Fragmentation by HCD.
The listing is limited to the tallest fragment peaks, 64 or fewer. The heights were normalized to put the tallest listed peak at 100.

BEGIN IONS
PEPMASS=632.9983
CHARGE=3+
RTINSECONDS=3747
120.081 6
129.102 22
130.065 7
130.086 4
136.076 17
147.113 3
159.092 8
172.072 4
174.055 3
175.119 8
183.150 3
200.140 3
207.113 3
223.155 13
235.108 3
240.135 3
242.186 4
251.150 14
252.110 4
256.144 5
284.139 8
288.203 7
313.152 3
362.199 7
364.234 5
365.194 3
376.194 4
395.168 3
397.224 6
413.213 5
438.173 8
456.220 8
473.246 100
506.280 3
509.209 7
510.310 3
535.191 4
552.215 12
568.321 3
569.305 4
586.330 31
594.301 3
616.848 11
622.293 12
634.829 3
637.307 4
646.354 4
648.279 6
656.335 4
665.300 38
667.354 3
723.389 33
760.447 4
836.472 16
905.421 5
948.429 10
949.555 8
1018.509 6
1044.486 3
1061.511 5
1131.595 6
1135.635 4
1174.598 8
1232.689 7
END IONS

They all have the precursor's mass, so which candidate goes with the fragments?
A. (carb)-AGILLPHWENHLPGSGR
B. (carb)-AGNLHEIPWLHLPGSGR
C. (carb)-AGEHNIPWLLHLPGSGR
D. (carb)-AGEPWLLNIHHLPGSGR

(C)
A count of matched b and y ions gives 9 for A, 14 for B, 20 for C and 9 for D.

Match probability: 0.99
Peak labels: 175.12: y1; 376.19: y4; 473.25: y5; 586.33: y6; 723.39: y7; 362.20: y7^2+; 836.47: y8; 949.56: y9; 1135.64: y10; 568.32: y10^2+; 1232.69: y11; 616.85: y11^2+; 172.07: b2; 438.17: b4; 552.22: b5; 665.30: b6; 948.43: b8; 1061.51: b9; 1174.60: b10; 656.34: b11^2+; 456.22: y5-17; 569.31: y6-17; 535.19: b5-17; 648.28: b6-17; 1044.49: b9-17; 637.31: a6; 223.16: int. LH-28; 251.15: int. LH; 252.11: int. HN; 256.14: int. PW-28; 284.14: int. PW; 364.23: int. LLH; 365.19: int. HNI; 397.22: int. IPW; 510.31: int. IPWL; 760.45: int. PWLLHL; 159.09: imm(W)